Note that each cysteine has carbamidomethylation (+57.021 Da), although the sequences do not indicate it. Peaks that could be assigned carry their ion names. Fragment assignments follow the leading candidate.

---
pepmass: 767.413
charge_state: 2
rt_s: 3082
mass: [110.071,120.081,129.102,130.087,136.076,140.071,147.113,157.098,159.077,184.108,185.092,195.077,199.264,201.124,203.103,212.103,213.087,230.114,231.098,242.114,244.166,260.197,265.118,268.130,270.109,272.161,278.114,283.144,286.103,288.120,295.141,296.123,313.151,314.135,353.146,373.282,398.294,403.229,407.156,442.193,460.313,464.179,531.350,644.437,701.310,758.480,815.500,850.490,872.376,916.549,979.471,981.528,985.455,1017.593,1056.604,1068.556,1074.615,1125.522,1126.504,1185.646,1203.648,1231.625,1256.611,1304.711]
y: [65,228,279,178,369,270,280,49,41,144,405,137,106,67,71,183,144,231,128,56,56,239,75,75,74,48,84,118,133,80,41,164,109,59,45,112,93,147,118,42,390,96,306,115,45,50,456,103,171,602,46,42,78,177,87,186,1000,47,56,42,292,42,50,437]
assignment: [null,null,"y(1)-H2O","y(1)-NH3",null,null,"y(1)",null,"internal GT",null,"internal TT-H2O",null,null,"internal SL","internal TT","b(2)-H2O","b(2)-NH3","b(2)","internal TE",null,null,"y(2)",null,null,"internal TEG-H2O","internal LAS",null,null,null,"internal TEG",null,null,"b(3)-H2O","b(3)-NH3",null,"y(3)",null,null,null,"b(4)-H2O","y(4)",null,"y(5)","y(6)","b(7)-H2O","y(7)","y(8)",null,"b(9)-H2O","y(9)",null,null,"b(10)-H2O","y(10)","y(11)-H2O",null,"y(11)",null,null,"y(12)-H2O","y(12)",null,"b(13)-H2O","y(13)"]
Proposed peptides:
1) QTTEGTTGNLASLLK (99%)
Chemical formula: C64H112N18O25 | Explained intensity: 69% | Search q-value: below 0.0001 | Taxon: Schistosoma mansoni

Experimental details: The sample material stems from Schistosoma mansoni. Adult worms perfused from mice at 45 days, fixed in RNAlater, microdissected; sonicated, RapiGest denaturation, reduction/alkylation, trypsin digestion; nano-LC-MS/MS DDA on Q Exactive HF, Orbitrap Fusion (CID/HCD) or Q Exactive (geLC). Recorded for this sample: material: esophageal fragment; time: adult, 45 days after mouse infection. Digested with trypsin.